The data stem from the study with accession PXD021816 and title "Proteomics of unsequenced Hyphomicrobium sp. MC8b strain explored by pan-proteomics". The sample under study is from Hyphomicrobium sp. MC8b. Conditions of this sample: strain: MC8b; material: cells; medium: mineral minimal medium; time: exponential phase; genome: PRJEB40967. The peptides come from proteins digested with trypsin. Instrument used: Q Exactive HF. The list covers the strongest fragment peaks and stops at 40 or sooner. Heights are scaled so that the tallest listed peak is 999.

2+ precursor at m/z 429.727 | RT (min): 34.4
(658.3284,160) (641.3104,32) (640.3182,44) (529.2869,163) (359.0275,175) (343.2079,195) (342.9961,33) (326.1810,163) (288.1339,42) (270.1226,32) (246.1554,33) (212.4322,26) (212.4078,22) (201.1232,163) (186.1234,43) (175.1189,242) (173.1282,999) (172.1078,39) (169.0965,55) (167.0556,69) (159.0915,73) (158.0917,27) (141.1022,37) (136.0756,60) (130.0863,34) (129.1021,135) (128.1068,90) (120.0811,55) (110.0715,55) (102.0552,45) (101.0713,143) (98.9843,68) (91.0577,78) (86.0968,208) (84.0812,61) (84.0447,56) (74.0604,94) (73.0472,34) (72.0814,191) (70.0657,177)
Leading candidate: TVEWPAR [very strong]
Modifications: none; Elemental formula: C39H59N11O11; Explained intensity: 66%; Bond coverage: 5 of 6; Residues whose order the peaks leave open: T1-V2
Identified fragments: y1 175.1189, y2 246.1554, y3 343.2079, y4 529.2869, y5 658.3284, b2 201.1232, y1-NH3 158.0917, y3-NH3 326.1810, y5-H2O 640.3182, a1 74.0604, a2 173.1282, PA-CO internal 141.1022, PA internal 169.0965, immonium P 70.0657, immonium V 72.0814, immonium E-H2O 84.0447, immonium E 102.0552, immonium W 159.0915